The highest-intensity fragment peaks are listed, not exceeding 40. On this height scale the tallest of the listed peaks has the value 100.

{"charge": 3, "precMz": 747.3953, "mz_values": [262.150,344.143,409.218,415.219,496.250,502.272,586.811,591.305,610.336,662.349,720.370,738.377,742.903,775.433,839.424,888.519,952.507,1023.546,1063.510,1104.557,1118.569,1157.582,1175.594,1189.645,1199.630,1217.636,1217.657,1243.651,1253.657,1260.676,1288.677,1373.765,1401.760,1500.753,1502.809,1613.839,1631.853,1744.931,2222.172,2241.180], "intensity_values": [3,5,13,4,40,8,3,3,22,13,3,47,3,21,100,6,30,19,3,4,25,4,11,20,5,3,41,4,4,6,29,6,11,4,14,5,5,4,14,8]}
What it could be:
#1 AKDFSLILDDVAITELSFSR | confident
Elemental formula: C101H162N24O33
Intensity explained: 78%
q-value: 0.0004
Protein: Prohibitin-2 (PHB2, Q99623)
Position in protein: 172-191
Measured neutral mass: 2239.164 Da
Stretches of unproven order: A1-L6, S19-R20
Labelled peaks: 262.150 (y2 +SR) | 409.218 (y3 +F) | 496.250 (y4 +S) | 738.377 (y6 +EL) | 839.424 (y7 +T) | 952.507 (y8 +I) | 1023.546 (y9 +A) | 662.349 (b6) | 775.433 (b7 +I) | 888.519 (b8 +L) | 502.272 (b9 2+ +D) | 1118.569 (b10 +D) | 1217.636 (b11 +V) | 1288.677 (b12 +A) | 1401.760 (b13 +I) | 1502.809 (b14 +T) | 1631.853 (b15 +E) | 1744.931 (b16 +L) | 720.370 (y6-H2O) | 1199.630 (b11-H2O) | 742.903 (b14-H2O 2+) | 1613.839 (b15-H2O) | 1189.645 (a11) | 1260.676 (a12) | 1373.765 (a13) | 344.143 (LDD internal) | 415.219 (AITE internal)

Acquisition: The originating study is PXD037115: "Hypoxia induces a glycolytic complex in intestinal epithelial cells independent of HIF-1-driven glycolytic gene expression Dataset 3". The sample is from Homo sapiens. The sample: strain: Caco-2; material: cells. The protease used was trypsin. Instrument | Q Exactive. Charge deconvolution was applied to those fragments whose charge was readable.